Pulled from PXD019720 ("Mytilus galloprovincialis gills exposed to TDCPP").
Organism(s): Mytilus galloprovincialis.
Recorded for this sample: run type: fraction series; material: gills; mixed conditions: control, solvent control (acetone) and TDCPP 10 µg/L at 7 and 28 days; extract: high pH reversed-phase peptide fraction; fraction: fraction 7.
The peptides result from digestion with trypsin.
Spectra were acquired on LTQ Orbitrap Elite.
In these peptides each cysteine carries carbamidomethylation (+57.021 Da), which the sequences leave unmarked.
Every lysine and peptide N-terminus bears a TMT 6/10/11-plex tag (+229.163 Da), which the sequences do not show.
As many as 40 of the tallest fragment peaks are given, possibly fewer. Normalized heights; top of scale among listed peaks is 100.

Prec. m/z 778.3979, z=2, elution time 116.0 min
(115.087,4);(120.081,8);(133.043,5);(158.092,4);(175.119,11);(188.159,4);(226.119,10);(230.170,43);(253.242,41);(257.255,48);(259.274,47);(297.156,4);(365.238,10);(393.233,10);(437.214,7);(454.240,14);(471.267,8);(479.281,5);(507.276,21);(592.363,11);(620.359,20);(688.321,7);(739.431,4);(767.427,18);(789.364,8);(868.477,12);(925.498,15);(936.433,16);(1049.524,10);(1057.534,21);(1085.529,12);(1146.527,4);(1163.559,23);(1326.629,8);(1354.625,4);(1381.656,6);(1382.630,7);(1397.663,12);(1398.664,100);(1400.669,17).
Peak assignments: {"175.12": "y1", "471.27": "y4", "688.32": "y6", "789.36": "y7", "936.43": "y8", "1049.52": "y9", "1163.56": "y10", "393.23": "b1", "507.28": "b2", "620.36": "b3", "767.43": "b4", "868.48": "b5", "925.50": "b6", "1085.53": "b7", "158.09": "y1-NH3", "454.24": "y4-NH3", "1146.53": "y10-NH3", "365.24": "a1", "479.28": "a2", "592.36": "a3", "739.43": "a4", "1057.53": "a7", "297.16": "internal PQA", "120.08": "F immonium", "133.04": "C(cam) immonium", "230.17": "cleaved tag"}
Proposed sequence: YNLFTGCPQAR
Confidence: confident, 99%
Alternatives: none
Theoretical neutral mass: 1554.7816 Da | Precursor mass error: -0.2 ppm | Explained intensity: 51% | Backbone bonds with an ion: 8 of 10 | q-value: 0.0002 | Protein match: T-complex protein 1 subunit eta (MGAL_10B032682, A0A8B6BET1) | Position in protein: 364-374 | Species: Mytilus galloprovincialis | Measured neutral mass: 1554.781 Da | Stretches of unproven order: P8-A10